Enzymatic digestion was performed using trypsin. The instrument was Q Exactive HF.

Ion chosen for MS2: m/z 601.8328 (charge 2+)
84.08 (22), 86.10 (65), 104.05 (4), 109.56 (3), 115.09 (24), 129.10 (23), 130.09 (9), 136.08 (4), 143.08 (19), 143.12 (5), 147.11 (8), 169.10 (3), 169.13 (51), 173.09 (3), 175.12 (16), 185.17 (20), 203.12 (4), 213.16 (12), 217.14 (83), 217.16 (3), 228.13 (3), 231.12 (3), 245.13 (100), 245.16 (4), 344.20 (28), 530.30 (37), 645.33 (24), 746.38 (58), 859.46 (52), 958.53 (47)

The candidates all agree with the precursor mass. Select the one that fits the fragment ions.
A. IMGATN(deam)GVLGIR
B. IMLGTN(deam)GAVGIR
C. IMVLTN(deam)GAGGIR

C. Matched b and y ions by option: 3 for A, 3 for B and 8 for C.

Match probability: 99%
Ion assignments: 86.10 = imm. L/I, 104.05 = imm. M, 175.12 = y1, 185.17 = int(VL-CO), 203.12 = int(MV-CO), 213.16 = int(VL), 217.14 = a2, 228.13 = int(GGI), 231.12 = int(MV), 245.13 = b2, 344.20 = b3, 530.30 = y6, 645.33 = y7, 746.38 = y8, 859.46 = y9, 958.53 = y10